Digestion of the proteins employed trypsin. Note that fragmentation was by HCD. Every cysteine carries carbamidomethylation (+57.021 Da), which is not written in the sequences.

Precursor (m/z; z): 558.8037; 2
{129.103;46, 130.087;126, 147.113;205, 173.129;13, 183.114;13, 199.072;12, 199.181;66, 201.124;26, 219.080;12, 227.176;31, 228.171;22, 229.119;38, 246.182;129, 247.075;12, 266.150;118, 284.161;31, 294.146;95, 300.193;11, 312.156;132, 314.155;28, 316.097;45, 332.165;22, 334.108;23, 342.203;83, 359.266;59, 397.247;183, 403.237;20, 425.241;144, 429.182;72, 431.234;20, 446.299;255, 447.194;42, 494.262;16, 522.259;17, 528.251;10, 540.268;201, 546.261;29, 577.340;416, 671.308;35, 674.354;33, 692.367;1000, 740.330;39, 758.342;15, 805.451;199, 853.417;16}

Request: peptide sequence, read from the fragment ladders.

The 2+ precursor ion, m/z 558.8037, has neutral mass 1115.593 Da.

Series: y; read from: C-terminus; start: water plus a proton (19.018):
y1 147.113: +128.095 = K
y2 246.182: +99.069 = V
y3 359.266: +113.084 = L/I
y4 446.299: +87.033 = S
y5 577.340: +131.041 = M
y6 692.367: +115.027 = D
y7 805.451: +113.084 = L/I
From the last y ion to the intact peptide (MH+): 311.15 = a gap that this step does not resolve

b series, read from the N-terminus, beginning at a proton (1.007):
b? 199.072: +198.065 = a gap that this step does not resolve
b? 312.156: +113.084 = L/I
b? 425.241: +113.085 = L/I
b? 540.268: +115.027 = D
b? 671.308: +131.040 = M
b? 758.342: +87.034 = S
What is left from the last b ion to MH+ less water: 340.25 = a gap that this step does not resolve

What the steps support is <198.065>LLDMSLVK; they leave the rest open. L is written for L/I.

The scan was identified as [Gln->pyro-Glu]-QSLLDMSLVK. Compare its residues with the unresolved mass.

198.065 Da is [Gln->pyro-Glu]-QS, whose residues add up to 198.064.
Its calculated mass is 1115.590 Da, and the precursor gives 1115.593.

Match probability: 99%
Interpreted peaks: y1-H2O (129.103); y1-NH3 (130.087); y1 (147.113); int(SL-CO) (173.129); int(SL-H2O) (183.114); b2 (199.072); int(LL-CO) (199.181); int(SL) (201.124); int(MS) (219.080); int(LL) (227.176); y2-H2O (228.171); int(LD) (229.119); y2 (246.182); int(DM) (247.075); a3 (284.161); b3-H2O (294.146); int(SLV) (300.193); b3 (312.156); int(MSL-H2O) (314.155); int(DMS-H2O) (316.097); int(MSL) (332.165); int(DMS) (334.108); int(LLD) (342.203); y3 (359.266); a4 (397.247); b4 (425.241); int(MSLV) (431.234); y4 (446.299); int(LDMS) (447.194); b5-H2O (522.259); b5 (540.268); y5 (577.340); b6 (671.308); y6-H2O (674.354); y6 (692.367); b7-H2O (740.330); b7 (758.342); y7 (805.451); b8-H2O (853.417)